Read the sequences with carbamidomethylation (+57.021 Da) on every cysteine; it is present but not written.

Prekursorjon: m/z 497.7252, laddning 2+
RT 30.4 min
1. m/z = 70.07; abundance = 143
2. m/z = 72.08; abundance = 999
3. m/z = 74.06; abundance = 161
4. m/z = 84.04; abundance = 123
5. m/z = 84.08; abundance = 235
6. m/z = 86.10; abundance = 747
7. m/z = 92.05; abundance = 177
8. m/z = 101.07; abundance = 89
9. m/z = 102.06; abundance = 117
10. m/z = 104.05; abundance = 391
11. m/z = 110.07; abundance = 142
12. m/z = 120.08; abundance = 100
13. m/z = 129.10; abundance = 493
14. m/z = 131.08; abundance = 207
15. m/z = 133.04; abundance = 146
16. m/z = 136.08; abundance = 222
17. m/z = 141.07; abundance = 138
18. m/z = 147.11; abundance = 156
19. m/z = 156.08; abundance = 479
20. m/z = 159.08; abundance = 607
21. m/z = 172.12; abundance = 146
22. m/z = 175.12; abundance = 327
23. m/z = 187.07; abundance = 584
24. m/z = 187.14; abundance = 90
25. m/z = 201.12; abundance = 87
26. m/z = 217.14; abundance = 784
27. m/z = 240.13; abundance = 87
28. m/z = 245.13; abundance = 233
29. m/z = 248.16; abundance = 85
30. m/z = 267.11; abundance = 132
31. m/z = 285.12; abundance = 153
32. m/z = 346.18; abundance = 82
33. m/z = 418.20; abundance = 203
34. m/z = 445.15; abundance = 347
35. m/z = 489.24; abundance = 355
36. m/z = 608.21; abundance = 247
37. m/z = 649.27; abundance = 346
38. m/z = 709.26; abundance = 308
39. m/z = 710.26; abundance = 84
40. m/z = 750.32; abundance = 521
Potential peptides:
1) MLTCAGADR 0.99
PTMs: only the fixed ones
Monoisotopic mass: 993.4372 Da
Share of listed intensity explained: 39%
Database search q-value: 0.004
Order not shown by the fragments: M1-L2, G6-D8
Fragment annotation:
mz,ion
175.12,y1
418.20,y4
489.24,y5
649.27,y6
750.32,y7
245.13,b2
346.18,b3
217.14,a2
74.06,immonium T
86.10,immonium L/I
104.05,immonium M
133.04,immonium C(cam)

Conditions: Experimental condition: organism: bacterioplankton community (unclassified bacteria); material: seawater, 0.2-3 µm filter fraction (free-living bacteria); setting: coastal North Sea, 1 m depth, spring phytoplankton bloom; time: sampling day 7; time of day: 9 pm (late); fraction: gel slice 19. Enzymatic digestion was performed using trypsin. Recorded with HCD fragmentation (instrument: Q Exactive).